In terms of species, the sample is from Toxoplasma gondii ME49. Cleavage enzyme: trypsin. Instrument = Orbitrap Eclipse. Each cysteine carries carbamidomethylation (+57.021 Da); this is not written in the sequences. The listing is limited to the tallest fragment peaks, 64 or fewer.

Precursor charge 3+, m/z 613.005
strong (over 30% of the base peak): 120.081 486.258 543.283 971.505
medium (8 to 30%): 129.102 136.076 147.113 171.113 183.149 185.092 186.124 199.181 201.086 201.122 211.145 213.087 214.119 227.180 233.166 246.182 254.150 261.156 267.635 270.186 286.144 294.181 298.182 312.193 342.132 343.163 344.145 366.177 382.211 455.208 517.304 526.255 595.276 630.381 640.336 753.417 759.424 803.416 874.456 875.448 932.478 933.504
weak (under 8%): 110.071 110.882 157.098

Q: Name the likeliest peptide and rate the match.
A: NVELSPLLPDEIAAEVK, 99%

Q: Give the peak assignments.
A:
y1+ 147.113
y2+ 246.182
y5+ 517.304
y6+ 630.381
y7+ 759.424
y8+ 874.456
y9+ 971.505
y9++ 486.258
b2+ 214.119
b3+ 343.163
b5+ 543.283
b6+ 640.336
b7+ 753.417
y1-H2O+ 129.102
b5-NH3+ 526.255
a2+ 186.124
SP-CO internal 157.098
PL-CO internal 183.149
SP internal 185.092
AE internal 201.086
LS internal 201.122
PL internal 211.145
PD internal 213.087
PDE internal 342.132

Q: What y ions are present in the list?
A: y1, y2, y5, y6, y7, y8 and y9.

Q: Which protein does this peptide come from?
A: Nucleolar protein 5, putative (TGME49_205510, S8F8S4), residues 223 to 239.

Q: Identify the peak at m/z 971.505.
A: The m/z 971.505 peak is y9+, meaning the last 9 residues (PDEIAAEVK), charge 1+.

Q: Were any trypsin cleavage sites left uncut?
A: None.